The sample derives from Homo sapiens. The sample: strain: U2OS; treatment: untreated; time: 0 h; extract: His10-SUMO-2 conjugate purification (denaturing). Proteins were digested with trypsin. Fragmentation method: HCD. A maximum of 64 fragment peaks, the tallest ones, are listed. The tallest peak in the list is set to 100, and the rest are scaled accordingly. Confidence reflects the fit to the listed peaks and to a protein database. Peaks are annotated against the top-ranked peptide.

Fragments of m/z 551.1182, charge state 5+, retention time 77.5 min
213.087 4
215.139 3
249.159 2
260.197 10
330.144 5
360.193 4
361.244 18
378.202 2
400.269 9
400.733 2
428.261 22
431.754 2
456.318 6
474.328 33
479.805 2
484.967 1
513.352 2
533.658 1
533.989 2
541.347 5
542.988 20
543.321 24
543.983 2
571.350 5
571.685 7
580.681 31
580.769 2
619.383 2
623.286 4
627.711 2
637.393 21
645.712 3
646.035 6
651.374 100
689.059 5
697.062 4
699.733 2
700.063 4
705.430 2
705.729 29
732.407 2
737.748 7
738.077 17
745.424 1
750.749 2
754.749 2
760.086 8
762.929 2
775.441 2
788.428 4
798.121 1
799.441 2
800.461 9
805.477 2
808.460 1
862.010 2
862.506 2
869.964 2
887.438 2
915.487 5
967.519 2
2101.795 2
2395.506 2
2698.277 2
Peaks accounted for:
- 260.197: y2+ +IK
- 361.244: y3+ +T
- 474.328: y4+ +L
- 637.393: y5+ +Y
- 800.461: y6+ +Y
- 400.733: y6++
- 915.487: y7+ +D
- 737.748: y18+++
- 775.441: y19+++ +I
- 428.261: b4+
- 541.347: b5+ +I
- 542.988: b14+++
- 580.681: b15+++ +L
- 651.374: b17+++ +PD
- 705.729: b18+++ +Y
- 760.086: b19+++ +Y
- 456.318: y4-H2O+
- 619.383: y5-H2O+
- 967.519: y16-NH3++
- 862.010: b15-NH3++
- 400.269: a4+
- 513.352: a5+
- 213.087: internal-PD
- 215.139: internal-LT
- 360.193: internal-YLT-H2O
- 378.202: internal-YLT
- 543.321: b14+++ M+1
- 738.077: y18+++ M+1
- 862.506: b15-NH3++ M+1
Best hit: RLSAIFLRLPSRSELPDYYLTIK, fairly high, 90%
Mods: none | Elemental formula: C128H207N33O34 | Precursor error: +2.3 ppm | Intensity explained: 81% | Species: Homo sapiens | Residues the ladder does not order: R1-A4, F6-E14, I22-K23